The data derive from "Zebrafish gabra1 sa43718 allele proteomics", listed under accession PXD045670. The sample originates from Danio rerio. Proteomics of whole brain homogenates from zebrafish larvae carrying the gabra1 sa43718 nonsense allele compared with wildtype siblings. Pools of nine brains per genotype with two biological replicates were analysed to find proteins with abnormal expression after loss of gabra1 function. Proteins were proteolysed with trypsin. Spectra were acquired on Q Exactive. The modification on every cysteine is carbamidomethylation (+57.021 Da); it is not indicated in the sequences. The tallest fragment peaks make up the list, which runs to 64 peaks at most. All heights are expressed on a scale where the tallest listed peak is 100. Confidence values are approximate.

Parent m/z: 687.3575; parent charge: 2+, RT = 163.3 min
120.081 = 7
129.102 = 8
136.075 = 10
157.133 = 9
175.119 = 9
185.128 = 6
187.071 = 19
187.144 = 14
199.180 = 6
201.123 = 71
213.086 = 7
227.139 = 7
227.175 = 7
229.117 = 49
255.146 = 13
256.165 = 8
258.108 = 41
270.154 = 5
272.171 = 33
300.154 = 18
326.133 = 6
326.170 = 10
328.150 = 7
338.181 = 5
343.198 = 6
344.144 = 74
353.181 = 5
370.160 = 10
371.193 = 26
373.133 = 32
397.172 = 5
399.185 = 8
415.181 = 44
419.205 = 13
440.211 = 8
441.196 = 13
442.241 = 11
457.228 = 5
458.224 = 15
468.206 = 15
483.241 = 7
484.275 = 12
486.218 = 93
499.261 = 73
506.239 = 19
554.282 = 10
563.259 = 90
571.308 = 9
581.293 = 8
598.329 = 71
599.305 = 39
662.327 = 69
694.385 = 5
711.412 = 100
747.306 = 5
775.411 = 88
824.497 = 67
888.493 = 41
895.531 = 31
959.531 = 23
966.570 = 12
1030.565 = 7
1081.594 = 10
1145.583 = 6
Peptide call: DLDAAILVGSM[Oxidation]PR
Probability: 0.99
PTMs: oxidation on M11
Elemental formula: C58H100N16O20S
Mass error: -1.2 ppm
Explained intensity: 86%
Observed mass: 1372.700 Da
Stretches of unproven order: D1-L2
Explained peaks: 157.133 (int. AI-CO); 175.119 (y1); 185.128 (int. AI); 187.071 (int. DA); 199.180 (int. IL-CO); 201.123 (a2); 227.175 (int. IL); 229.117 (b2); 255.146 (y2-NH3); 256.165 (int. AAI); 258.108 (int. DAA); 272.171 (y2); 300.154 (int. LDA); 326.133 (b3-H2O); 344.144 (b3); 371.193 (int. LDAA); 397.172 (b4-H2O); 415.181 (b4); 419.205 (y3); 442.241 (y4-CH4SO); 458.224 (a5); 468.206 (b5-H2O); 486.218 (b5); 499.261 (y5-CH4SO); 506.239 (y4); 563.259 (y5); 571.308 (a6); 581.293 (b6-H2O); 598.329 (y6-CH4SO); 599.305 (b6); 662.327 (y6); 711.412 (y7-CH4SO); 775.411 (y7); 824.497 (y8-CH4SO); 888.493 (y8); 895.531 (y9-CH4SO); 959.531 (y9); 966.570 (y10-CH4SO); 1030.565 (y10); 1081.594 (y11-CH4SO)